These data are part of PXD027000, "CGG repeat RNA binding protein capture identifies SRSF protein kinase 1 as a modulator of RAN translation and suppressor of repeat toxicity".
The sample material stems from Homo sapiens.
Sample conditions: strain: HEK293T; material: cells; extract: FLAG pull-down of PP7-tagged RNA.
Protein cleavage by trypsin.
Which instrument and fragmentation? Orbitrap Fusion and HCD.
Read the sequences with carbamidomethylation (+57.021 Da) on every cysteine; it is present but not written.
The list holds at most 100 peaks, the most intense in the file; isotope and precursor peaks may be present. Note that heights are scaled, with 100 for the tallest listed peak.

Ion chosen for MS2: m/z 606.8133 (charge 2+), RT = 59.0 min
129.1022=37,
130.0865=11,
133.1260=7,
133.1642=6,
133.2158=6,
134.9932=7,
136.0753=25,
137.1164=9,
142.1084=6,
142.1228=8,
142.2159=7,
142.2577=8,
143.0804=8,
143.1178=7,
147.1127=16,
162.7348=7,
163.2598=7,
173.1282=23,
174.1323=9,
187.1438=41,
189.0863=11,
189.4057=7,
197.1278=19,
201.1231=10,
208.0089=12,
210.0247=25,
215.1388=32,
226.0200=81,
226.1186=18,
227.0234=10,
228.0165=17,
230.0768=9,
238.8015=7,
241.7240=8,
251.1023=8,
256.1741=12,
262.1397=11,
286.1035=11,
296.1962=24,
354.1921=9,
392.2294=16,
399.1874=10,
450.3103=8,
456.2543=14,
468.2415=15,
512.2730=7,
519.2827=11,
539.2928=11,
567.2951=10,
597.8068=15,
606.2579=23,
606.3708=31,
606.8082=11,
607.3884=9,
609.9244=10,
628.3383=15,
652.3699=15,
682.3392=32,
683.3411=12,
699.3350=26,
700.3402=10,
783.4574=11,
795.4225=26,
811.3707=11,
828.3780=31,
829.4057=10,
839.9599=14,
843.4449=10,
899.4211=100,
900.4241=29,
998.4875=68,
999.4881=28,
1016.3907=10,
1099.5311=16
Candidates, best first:
* LTVAENEAETK(+8.01) - 0.99
Chemical formula: C44[13C]6H85N11[15N]2O21
Calculated monoisotopic mass: 1211.6125 Da
Explained intensity: 40%
Bond coverage: 8 of 10
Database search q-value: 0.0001
Source protein: Bifunctional glutamate/proline--tRNA ligase (EPRS1, P07814)
Species: Homo sapiens
Peak assignments: 256.1741: y2, 456.2543: y4, 699.3350: y6, 828.3780: y7, 899.4211: y8, 998.4875: y9, 1099.5311: y10, 215.1388: b2, 628.3383: b6, 137.1164: y1-H2O, 567.2951: y5-H2O, 197.1278: b2-H2O, 296.1962: b3-H2O, 811.3707: b8-NH3, 187.1438: a2, 597.8068: parent-H2O²⁺, 700.3402: y6+i, 900.4241: y8+i, 999.4881: y9+i